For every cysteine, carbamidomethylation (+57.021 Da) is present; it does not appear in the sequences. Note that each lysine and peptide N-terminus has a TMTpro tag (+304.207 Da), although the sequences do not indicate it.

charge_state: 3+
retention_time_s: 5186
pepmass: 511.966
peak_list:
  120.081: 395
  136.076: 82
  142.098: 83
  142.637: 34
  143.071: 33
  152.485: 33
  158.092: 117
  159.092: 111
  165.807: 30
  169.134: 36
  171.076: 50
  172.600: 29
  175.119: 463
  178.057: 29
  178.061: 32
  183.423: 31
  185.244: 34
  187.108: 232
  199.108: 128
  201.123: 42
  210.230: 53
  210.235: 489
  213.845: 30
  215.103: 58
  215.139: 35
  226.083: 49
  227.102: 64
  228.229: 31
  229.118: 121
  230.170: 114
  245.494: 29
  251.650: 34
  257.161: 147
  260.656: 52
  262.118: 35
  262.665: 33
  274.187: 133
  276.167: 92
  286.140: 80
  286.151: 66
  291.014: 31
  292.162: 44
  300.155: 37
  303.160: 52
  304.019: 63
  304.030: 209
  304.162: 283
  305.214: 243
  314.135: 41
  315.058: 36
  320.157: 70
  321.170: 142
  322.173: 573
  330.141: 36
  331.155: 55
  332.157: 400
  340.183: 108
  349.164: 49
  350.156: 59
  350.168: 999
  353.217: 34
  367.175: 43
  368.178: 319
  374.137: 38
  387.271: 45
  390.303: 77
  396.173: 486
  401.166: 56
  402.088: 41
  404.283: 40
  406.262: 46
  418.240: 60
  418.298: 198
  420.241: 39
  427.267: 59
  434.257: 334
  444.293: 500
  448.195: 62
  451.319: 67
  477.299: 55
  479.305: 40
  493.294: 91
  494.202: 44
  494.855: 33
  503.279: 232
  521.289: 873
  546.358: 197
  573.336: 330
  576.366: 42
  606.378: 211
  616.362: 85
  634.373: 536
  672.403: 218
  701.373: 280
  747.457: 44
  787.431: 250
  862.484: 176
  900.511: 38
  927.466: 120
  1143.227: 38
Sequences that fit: {"ESIIDVEGIVR": "high"}
Mods: only the fixed ones
Molecular formula: C61[13C]7H117N15[15N]2O22
Monoisotopic mass: 1532.8735 Da
Bond coverage: 10 of 10
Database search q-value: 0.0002
Neutral mass: 1532.876 Da
Residues whose order the peaks leave open: none
Peak labels: b2 at 521.289, b3 at 634.373, y4 at 444.293, y1 at 175.119, b1 at 434.257, y5 at 573.336, y7 at 787.431, tag ion at 305.214, b2-H2O at 503.279, y6 at 672.403, a3 at 606.378, b5 at 862.484, y2-NH3 at 257.161, y2 at 274.187, y1-NH3 at 158.092, a2 at 493.294, b3-H2O at 616.362, int(VEG) at 286.140, y4-NH3 at 427.267, int(DVEG) at 401.166, a1 at 406.262, y3 at 387.271, b4 at 747.457, y8 at 900.511, int(EGI) at 300.155

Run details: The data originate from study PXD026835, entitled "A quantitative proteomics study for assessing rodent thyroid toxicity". The sample comes from Rattus norvegicus. Sample conditions: strain: Wistar (RjHan:WI), male; material: liver; fraction: 2. Protease used: trypsin. Instrument used: Q Exactive HF. Fragmentation used: HCD.